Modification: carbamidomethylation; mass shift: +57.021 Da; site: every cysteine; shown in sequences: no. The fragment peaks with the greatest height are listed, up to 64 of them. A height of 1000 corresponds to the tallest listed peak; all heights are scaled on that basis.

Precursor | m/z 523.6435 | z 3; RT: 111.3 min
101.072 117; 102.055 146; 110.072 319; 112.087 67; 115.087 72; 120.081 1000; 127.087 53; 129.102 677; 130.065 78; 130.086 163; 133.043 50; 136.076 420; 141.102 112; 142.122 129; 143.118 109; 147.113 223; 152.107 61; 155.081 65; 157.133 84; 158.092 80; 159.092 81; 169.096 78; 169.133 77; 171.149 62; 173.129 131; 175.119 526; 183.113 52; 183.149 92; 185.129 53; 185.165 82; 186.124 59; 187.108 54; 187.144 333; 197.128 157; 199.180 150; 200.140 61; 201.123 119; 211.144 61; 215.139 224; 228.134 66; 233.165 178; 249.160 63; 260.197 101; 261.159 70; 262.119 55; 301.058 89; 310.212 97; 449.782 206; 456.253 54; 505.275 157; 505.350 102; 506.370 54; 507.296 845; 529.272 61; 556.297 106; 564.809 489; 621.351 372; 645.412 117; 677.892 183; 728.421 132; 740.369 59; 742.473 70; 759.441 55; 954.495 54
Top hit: LTILN(deam)DRGQGVLIR
Conf.: 0.99
Monoisotopic mass: 1567.9046 Da; Precursor mass error: +2.6 ppm; Matched intensity: 38%; Source protein: Nck-associated protein 1-like (NCKAP1L, P55160); Position in protein: 15-28; Taxon: Homo sapiens
Annotated peaks: y9^2+ (507.296) | y1 (175.119) | y10^2+ (564.809) | y11^2+ (621.351) | a2 (187.144) | b2 (215.139) | y8^2+ (449.782) | y12^2+ (677.892) | b2-18 (197.128) | y13^2+ (728.421) | immonium Q (101.072) | y10-17^2+ (556.297) | b3-18 (310.212) | y1-17 (158.092) | immonium R-17 (112.087)

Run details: The sample was prepared from Homo sapiens. The sample: material: peripheral blood mononuclear cells; treatment: inflammatory stimulation plus dexamethasone; extract: cytoplasmic proteins. Peptides were generated by digestion with trypsin. The experiment used HCD for fragmentation.